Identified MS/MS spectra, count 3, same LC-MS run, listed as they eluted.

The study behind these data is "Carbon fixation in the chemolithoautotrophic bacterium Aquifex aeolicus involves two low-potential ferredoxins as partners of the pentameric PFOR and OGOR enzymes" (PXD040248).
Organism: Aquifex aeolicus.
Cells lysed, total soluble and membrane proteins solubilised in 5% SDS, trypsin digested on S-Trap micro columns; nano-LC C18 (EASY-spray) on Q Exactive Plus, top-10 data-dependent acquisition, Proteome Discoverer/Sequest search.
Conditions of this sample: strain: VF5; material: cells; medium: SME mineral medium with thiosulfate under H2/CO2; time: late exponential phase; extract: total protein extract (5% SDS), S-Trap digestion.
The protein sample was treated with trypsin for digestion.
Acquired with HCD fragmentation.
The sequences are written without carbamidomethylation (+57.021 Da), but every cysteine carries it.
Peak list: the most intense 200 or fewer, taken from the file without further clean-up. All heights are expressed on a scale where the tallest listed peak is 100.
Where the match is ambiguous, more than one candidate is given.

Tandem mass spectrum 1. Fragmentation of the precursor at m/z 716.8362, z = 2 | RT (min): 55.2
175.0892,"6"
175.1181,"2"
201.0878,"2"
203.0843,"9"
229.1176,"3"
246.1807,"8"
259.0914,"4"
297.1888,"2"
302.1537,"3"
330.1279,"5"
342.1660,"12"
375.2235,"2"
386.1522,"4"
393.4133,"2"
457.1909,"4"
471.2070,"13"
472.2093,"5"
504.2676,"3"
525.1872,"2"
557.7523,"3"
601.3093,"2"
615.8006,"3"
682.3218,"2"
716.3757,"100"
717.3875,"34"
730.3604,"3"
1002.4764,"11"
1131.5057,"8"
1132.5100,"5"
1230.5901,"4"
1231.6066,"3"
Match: AMVESNAAEHFAR
P(correct): 0.90
Share of listed intensity explained: 23%
Bond coverage: 5 of 12
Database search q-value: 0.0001
Protein match: ATP synthase gamma chain (atpG, O67829)
Protein's organism: Aquifex aeolicus
Neutral mass: 1431.658 Da
Residues whose order the peaks leave open: A1-M2, S5-A7, A8-A12
Interpreted peaks:
ion	m/z
a2	175.0892
y1	175.1181
int(AE)	201.0878
b2	203.0843
int(VE)	229.1176
b3	302.1537
y10-NH3 2+	557.7523
y11 2+	615.8006
y6	730.3604
y9	1002.4764
y10	1131.5057
y10 M+1	1132.5100
y11	1230.5901

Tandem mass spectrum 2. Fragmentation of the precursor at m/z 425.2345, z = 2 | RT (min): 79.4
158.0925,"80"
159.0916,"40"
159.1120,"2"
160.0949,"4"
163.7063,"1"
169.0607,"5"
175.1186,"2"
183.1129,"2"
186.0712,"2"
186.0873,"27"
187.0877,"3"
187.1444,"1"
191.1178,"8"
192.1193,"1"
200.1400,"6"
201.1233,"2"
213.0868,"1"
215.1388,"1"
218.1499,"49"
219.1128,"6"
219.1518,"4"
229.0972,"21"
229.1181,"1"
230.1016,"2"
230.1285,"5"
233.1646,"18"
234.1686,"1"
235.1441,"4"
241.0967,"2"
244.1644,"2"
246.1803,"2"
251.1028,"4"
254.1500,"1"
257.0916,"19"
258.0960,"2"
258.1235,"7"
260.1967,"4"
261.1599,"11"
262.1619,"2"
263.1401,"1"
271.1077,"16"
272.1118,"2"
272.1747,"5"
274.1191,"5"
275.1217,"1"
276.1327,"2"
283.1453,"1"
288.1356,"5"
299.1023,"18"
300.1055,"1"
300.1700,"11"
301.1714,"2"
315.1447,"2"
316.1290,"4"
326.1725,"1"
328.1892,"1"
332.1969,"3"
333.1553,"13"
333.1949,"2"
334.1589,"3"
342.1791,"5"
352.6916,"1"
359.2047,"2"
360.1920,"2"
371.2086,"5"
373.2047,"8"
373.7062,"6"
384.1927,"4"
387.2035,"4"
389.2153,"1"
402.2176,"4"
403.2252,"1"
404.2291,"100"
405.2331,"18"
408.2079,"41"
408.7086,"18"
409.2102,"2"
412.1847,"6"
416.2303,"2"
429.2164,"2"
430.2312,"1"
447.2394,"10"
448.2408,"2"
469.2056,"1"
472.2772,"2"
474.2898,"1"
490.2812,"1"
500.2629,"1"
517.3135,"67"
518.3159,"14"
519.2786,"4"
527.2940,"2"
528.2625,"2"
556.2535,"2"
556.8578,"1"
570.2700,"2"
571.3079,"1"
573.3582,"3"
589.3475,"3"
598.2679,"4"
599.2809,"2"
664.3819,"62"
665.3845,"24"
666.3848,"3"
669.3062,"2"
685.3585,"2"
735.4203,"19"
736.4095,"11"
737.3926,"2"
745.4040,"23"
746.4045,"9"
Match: NAFIWAK
P(correct): 0.99
Share of listed intensity explained: 67%
Bond coverage: 5 of 6
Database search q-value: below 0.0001
Protein match: Glycine cleavage system H protein 5 (gcvH5, O66720)
Protein's organism: Aquifex aeolicus
Neutral mass: 848.454 Da
Residues whose order the peaks leave open: A6-K7
Interpreted peaks:
ion	m/z
a2	158.0925
Imm-W	159.0916
Imm-W M+1	160.0949
b2-NH3	169.0607
b2	186.0873
int(AF-CO)	191.1178
int(AF-CO) M+1	192.1193
y2-H2O	200.1400
y2-NH3	201.1233
y2	218.1499
int(AF)	219.1128
y2 M+1	219.1518
int(WA-CO)	230.1285
int(FI-CO)	233.1646
int(FI-CO) M+1	234.1686
int(WA)	258.1235
int(FI)	261.1599
int(FI) M+1	262.1619
int(IW-CO)	272.1747
int(IW)	300.1700
int(IW) M+1	301.1714
b3-H2O	315.1447
b3-NH3	316.1290
int(AFI)	332.1969
b3	333.1553
b3 M+1	334.1589
int(IWA)	371.2086
y3-NH3	387.2035
y3	404.2291
y3 M+1	405.2331
parent-H2O 2+	416.2303
b4-NH3	429.2164
int(FIW)	447.2394
int(FIW) M+1	448.2408
y4	517.3135
y4 M+1	518.3159
y5	664.3819
y5 M+1	665.3845
y5 M+2	666.3848
y6	735.4203

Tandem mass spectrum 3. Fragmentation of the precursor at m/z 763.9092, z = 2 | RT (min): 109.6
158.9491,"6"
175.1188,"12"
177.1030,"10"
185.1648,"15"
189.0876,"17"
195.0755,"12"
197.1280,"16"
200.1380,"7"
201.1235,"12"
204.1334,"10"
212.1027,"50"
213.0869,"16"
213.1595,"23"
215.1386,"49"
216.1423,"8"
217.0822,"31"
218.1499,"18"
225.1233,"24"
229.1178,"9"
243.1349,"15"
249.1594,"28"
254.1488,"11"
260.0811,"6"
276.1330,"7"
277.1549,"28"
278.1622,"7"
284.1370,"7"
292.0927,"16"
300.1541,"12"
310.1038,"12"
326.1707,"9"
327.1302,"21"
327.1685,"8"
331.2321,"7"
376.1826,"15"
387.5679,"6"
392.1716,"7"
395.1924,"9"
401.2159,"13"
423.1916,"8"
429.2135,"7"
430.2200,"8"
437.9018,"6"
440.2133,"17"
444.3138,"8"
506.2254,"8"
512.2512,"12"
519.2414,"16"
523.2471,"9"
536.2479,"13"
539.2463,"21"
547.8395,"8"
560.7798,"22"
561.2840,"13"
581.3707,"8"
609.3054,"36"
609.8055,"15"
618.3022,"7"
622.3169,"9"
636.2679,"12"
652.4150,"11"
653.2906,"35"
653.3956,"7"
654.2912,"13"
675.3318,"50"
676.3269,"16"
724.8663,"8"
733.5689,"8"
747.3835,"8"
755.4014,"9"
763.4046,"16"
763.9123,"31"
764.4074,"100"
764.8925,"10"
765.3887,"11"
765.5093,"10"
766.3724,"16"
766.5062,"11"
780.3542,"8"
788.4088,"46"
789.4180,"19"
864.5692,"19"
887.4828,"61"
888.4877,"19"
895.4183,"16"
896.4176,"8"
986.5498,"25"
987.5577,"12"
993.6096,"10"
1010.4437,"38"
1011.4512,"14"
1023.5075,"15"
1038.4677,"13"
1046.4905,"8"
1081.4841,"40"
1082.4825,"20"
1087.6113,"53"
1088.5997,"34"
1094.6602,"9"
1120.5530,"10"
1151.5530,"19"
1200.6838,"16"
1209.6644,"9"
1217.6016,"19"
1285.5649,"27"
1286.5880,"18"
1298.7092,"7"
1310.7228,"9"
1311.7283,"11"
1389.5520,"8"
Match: SETDTEVIAHLIAK
P(correct): 0.90
Share of listed intensity explained: 13%
Bond coverage: 11 of 13
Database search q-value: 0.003
Protein match: Glutamine--fructose-6-phosphate aminotransferase [isomerizing] (glmS, O66648)
Protein's organism: Aquifex aeolicus
Neutral mass: 1525.804 Da
Residues whose order the peaks leave open: S1-E2, A13-K14
Interpreted peaks:
ion	m/z
a2	189.0876
y2-H2O	200.1380
y2-NH3	201.1235
b2	217.0822
y2	218.1499
y3	331.2321
y4	444.3138
y10 2+	547.8395
y5	581.3707
y6	652.4150
parent-NH3 2+	755.4014
parent 2+	763.9123
y7	765.5093
y8	864.5692
y9	993.6096
y10	1094.6602
y11	1209.6644
y12	1310.7228
y12 M+1	1311.7283
Probably mixed in: NPDITVVLGVNEEK [z=2] - b2 212.1027, b3 327.1302, b4 440.2133, y4 519.2414, y6 675.3318, y8 887.4828, y9 986.5498, y11 1200.6838